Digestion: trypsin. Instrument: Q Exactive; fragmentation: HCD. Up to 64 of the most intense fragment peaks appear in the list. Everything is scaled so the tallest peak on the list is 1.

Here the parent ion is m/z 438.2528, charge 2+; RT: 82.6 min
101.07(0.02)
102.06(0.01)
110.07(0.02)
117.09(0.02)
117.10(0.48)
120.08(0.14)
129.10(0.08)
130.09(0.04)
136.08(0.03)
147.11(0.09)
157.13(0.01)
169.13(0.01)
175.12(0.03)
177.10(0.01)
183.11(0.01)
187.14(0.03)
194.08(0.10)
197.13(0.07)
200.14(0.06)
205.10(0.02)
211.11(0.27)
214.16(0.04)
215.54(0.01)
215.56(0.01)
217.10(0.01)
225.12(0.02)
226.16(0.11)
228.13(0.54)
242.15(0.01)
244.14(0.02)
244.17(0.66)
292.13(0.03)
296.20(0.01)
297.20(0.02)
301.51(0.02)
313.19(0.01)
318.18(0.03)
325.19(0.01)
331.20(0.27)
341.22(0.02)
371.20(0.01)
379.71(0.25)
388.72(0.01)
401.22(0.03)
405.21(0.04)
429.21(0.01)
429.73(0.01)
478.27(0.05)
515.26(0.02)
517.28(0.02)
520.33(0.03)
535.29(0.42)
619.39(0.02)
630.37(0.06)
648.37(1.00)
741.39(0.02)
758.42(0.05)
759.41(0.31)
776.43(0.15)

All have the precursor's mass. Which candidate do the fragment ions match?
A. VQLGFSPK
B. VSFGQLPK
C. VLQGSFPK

It's A: VQLGFSPK.

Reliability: 99%
Assignments:
648.37	y6
244.17	y2
228.13	b2
535.29	y5
759.41	y7-NH3
211.11	b2-NH3
331.20	y3
379.71	y7-H2O^2+
776.43	y7
120.08	imm. F
226.16	y2-H2O
147.11	y1
129.10	y1-H2O
630.37	y6-H2O
200.14	a2
478.27	y4
758.42	y7-H2O
130.09	y1-NH3
405.21	LGFS internal
214.16	QL-CO internal
292.13	GFS internal
318.18	LGF internal
101.07	imm. Q
517.28	y5-H2O
341.22	b3
205.10	GF internal
242.15	QL internal
177.10	GF-CO internal
388.72	y7^2+
313.19	y3-H2O